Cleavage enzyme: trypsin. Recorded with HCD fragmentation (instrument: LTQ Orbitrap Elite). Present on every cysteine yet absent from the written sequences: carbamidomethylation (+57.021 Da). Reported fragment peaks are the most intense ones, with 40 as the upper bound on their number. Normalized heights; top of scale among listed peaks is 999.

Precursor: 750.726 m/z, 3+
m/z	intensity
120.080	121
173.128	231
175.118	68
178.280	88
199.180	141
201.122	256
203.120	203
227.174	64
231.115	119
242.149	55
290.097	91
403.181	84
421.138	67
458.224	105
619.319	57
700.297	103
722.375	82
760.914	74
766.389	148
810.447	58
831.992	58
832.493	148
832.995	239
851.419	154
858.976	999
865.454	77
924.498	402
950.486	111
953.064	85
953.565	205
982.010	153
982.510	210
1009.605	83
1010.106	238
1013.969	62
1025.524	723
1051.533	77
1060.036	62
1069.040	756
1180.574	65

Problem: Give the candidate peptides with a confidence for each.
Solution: ISSDMPVSLRDALVFMELAR
Posterior probability: 99%

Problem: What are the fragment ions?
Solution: immonium F (120.080); a2 (173.128); y1 (175.118); b2 (201.122); internal-SSD (290.097); b4 (403.181); internal-SSDM (421.138); y5 (619.319); y13^2 (760.914); y6 (766.389); y14^2 (810.447); y15^2 (858.976); y7 (865.454); y16^2 (924.498); y17^2 (982.010); y17^2 isotope (982.510); y18^2 (1025.524); y19-18^2 (1060.036); y19^2 (1069.040)
Further peaks fit a co-eluting peptide: LIPEMDQVFTEVEMTTLEK, charge 3, m/z 751.71; its peaks: b2 (227.174); y6 (722.375); y7 (851.419); y8 (950.486); y10 (1180.574)